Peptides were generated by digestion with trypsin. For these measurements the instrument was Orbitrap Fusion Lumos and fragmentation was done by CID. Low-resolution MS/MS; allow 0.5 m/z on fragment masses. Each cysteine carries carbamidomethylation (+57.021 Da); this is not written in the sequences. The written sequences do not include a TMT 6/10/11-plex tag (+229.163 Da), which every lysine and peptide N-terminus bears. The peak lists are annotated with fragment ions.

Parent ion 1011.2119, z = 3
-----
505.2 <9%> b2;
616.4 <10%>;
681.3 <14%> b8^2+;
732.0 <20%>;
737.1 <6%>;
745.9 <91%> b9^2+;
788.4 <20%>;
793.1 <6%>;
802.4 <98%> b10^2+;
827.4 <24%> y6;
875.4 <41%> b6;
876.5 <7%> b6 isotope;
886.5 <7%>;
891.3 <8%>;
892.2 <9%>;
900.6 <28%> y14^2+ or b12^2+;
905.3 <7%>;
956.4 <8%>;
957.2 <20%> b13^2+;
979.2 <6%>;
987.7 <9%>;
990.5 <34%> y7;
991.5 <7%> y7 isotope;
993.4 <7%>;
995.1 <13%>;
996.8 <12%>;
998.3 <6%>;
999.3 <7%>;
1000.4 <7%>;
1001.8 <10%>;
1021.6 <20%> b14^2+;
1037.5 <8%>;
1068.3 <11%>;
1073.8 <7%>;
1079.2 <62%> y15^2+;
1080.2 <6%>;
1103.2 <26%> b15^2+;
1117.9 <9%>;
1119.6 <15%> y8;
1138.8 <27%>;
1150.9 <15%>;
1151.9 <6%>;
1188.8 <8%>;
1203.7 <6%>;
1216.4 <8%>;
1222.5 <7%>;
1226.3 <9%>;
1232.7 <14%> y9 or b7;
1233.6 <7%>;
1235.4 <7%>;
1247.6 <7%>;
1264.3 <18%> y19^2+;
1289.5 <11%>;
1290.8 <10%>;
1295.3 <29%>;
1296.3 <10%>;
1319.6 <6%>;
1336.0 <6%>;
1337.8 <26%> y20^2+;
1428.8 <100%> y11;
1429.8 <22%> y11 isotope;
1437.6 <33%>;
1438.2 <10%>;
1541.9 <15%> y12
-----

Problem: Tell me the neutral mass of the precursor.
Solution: The m/z less the proton mass (1.00728), all multiplied by 3, is 3030.614 Da.

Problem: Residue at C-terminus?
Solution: Arginine, i.e. R.

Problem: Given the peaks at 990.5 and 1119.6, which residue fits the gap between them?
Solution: The two peaks differ by 129.1; this matches glutamate (E), residue mass 129.0.

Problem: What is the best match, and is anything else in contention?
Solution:
1. QFGPTDKEEIPVLEYPLQQWR - 99%

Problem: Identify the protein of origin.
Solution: Peroxisomal acyl-coenzyme A oxidase 3 (Acox3, Q63448), residues 335 to 355.